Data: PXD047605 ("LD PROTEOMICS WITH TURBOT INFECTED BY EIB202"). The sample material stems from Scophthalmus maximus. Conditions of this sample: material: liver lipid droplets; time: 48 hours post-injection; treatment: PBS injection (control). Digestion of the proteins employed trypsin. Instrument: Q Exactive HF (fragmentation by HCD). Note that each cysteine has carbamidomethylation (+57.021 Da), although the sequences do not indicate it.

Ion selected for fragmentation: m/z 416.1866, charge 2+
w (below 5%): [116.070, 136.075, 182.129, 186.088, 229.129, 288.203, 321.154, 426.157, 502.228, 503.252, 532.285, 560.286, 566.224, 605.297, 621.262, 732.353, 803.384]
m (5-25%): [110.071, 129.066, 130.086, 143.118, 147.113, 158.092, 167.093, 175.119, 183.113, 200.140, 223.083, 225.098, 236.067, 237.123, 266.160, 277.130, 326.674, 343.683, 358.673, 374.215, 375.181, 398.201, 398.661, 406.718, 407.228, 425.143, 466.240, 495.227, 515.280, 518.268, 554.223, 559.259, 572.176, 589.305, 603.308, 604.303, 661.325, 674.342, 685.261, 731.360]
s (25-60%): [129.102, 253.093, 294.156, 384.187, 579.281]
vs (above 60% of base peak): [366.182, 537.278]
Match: DHGDM(+15.99)LK (prob. 0.99)
PTMs: oxidation on M5 | Molecular formula: C33H54N10O13S | Theoretical neutral mass: 830.3593 Da | Precursor mass error: -0.7 ppm | Intensity explained: 35% | Neutral mass: 830.359 Da | Order not fixed by the main ion series: G3-D4
Labelled peaks:
  110.071 immonium H
  129.102 y1-H2O
  130.086 y1-NH3
  147.113 y1
  225.098 a2
  253.093 b2
  326.674 y6-CH4SO 2+
  358.673 y6 2+
  384.187 p-CH4SO 2+
  407.228 y3
  425.143 b4
  515.280 y5-CH4SO
  572.176 b5
  579.281 y5
  621.262 b6-CH4SO
  685.261 b6